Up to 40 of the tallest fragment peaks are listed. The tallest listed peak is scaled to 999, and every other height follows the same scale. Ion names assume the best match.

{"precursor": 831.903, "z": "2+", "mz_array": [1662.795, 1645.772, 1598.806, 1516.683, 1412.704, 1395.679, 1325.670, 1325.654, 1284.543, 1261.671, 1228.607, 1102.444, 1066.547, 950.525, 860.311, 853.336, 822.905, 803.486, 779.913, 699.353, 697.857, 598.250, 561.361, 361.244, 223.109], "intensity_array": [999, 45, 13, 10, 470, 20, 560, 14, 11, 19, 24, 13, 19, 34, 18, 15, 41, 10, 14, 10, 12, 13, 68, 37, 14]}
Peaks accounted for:
| m/z | ion |
|---|---|
| 361.244 | y2 |
| 561.361 | y4 |
| 803.486 | y6 |
| 950.525 | y7 |
| 1228.607 | y9 |
| 1325.670 | y10 |
| 1412.704 | y11 |
| 598.250 | b5 |
| 860.311 | b7 |
| 1102.444 | b9 |
| 1516.683 | b12 |
| 1261.671 | y10-CH4SO |
| 1395.679 | y11-NH3 |
| 697.857 | y11-H2O 2+ |
| 1284.543 | b11-H2O |
| 223.109 | a2 |
| 822.905 | precursor-H2O 2+ |
| 1662.795 | precursor |
Proposed sequence: SYSPYDM(+15.99)LESIK(+86.04)K
Estimated confidence: 85%
Other possibilities: other 15%
PTMs: oxidation on M7 and hydroxyisobutyrylation on K12
Explained intensity: 95%
Bonds covered: 9 of 12
Protein: Annexin A2 (Anxa2, P07356)
Stretches of unproven order: S1-Y2, L8-E9, S10-I11

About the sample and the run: The biological source of the sample is Mus musculus. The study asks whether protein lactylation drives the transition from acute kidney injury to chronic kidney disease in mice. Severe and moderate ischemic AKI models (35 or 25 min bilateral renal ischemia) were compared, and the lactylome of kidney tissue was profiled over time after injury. Digested with trypsin. The spectra were recorded on timsTOF Pro. These are deconvoluted peaks, so an ion of higher charge, the precursor included, can appear at its 1+ m/z.